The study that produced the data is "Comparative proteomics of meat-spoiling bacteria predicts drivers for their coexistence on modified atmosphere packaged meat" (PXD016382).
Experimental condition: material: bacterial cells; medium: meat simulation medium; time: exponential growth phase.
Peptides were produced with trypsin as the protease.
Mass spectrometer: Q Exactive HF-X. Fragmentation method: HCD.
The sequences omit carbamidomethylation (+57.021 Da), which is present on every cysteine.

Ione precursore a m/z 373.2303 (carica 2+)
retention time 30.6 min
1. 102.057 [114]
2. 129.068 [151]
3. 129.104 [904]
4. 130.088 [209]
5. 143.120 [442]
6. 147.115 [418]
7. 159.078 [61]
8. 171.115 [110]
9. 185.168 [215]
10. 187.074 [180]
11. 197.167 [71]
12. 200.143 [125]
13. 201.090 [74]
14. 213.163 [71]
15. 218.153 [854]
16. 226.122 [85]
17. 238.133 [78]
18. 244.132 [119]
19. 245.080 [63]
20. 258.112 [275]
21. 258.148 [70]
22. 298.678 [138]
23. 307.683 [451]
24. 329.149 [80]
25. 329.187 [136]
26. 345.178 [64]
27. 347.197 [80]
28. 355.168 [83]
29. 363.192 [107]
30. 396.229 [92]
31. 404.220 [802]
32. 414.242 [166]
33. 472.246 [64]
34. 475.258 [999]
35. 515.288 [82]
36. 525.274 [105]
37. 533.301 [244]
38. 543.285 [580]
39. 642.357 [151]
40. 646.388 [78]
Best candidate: VLAVTDK (near certain, 98%)
Modified residues: none | Molecular formula: C33H60N8O11 | Bond coverage: 4 of 6 | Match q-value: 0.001 | From protein: Thioredoxin (trxA, A0AAW9K564) | Residues whose order the peaks leave open: A3-V4, T5-D6
Ions assigned: [(147.115, "y(1)"), (363.192, "y(3)"), (533.301, "y(5)"), (646.388, "y(6)"), (213.163, "b(2)"), (129.104, "y(1)-H2O"), (130.088, "y(1)-NH3"), (244.132, "y(2)-H2O"), (345.178, "y(3)-H2O"), (515.288, "y(5)-H2O"), (258.148, "y(5)-H2O++"), (185.168, "a(2)")]
Probably mixed in: GLKDEVAGEAK (3+), giving b(2) 171.115, y(2) 218.153, y(3) 347.197, y(4) 404.220, b(4) 414.242, y(5) 475.258, b(5) 543.285, b(6) 642.357